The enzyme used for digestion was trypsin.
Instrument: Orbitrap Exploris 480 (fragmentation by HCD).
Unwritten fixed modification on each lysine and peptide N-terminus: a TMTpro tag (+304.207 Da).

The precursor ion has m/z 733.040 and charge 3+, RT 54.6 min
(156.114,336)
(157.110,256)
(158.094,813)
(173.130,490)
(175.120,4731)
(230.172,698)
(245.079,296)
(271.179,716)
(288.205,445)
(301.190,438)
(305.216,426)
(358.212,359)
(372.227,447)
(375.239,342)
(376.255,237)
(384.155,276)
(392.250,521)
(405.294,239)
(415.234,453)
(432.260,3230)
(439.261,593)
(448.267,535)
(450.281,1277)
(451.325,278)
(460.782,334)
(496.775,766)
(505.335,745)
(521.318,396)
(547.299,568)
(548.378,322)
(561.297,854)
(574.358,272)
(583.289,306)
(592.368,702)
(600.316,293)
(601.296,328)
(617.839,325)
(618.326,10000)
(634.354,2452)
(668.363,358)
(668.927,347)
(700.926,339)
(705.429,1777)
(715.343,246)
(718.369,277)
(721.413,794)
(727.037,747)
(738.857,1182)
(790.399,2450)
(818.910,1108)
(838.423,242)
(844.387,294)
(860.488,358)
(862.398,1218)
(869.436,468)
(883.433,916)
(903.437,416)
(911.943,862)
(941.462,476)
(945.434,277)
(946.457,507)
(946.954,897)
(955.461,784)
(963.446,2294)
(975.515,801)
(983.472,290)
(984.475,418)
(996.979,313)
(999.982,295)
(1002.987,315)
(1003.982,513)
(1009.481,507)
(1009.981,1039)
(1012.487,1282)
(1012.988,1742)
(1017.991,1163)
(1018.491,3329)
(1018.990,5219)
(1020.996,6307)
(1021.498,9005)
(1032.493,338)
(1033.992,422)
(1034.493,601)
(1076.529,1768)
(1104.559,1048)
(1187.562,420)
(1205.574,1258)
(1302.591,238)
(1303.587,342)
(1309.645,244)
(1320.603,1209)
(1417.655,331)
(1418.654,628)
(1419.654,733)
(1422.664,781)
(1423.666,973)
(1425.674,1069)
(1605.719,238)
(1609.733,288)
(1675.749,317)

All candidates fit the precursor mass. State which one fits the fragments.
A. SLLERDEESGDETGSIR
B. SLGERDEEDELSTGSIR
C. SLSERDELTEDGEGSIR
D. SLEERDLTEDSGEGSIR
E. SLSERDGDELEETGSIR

C: SLSERDELTEDGEGSIR. The matched b and y ions number 10 for A, 10 for B, 25 for C, 14 for D and 18 for E.

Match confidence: high, 99%
Fragment assignments: 157.11 is y1-H2O; 158.09 is y1-NH3; 175.12 is y1; 245.08 is int DE; 271.18 is y2-NH3; 288.21 is y2; 305.22 is whole tag; 358.21 is y3-NH3; 375.24 is y3; 392.25 is b1; 415.23 is y4-NH3; 432.26 is y4; 439.26 is b5 2+; 496.78 is b6 2+; 505.34 is b2; 574.36 is b3-H2O; 592.37 is b3; 600.32 is y6-H2O; 601.30 is y6-NH3; 617.84 is b8 2+; 618.33 is y6; 668.36 is b9 2+; 715.34 is y7-H2O; 721.41 is b4; 727.04 is prec-H2O 3+; 738.86 is y13 2+; 790.40 is b11 2+; 818.91 is b12 2+; 844.39 is y8-H2O; 860.49 is b5-NH3; 862.40 is y8; 883.43 is b13 2+; 903.44 is y16 2+; 911.94 is b14 2+; 945.43 is y9-H2O; 946.46 is b15-H2O 2+; 946.95 is b15-NH3 2+; 955.46 is b15 2+; 963.45 is y9; 975.52 is b6-NH3; 1002.99 is b16-H2O 2+; 1076.53 is y10; 1104.56 is b7-NH3; 1187.56 is y11-H2O; 1205.57 is y11; 1302.59 is y12-H2O; 1303.59 is y12-NH3; 1320.60 is y12; 1675.75 is y15-NH3